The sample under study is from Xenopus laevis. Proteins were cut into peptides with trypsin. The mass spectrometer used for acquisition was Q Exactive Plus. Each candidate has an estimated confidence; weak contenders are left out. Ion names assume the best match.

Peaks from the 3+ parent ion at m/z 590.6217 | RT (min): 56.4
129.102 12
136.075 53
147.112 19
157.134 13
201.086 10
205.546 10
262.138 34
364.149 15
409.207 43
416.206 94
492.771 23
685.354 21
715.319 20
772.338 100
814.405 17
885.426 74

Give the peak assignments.
y1 +K (147.112), y2 +D (262.138), y3 +F (409.207), y5 +YL (685.354), b4 (416.206), b7 +PSN[Deamidated] (715.319), b8 +G (772.338), b9 +L (885.426), y1-H2O (129.102), AE internal (201.086), AEY internal (364.149), immonium Y (136.075)

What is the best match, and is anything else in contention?
1. RMGAPSN[Deamidated]GLAEYLFDK 95%

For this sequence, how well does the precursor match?
Calculated m/z 590.6224 implies an error of -1.2 ppm.

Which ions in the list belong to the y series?
y1, y2, y3 and y5.

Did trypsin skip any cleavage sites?
Missed cleavages: 1; C-terminal to R1.

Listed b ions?
b4, b7, b8 and b9.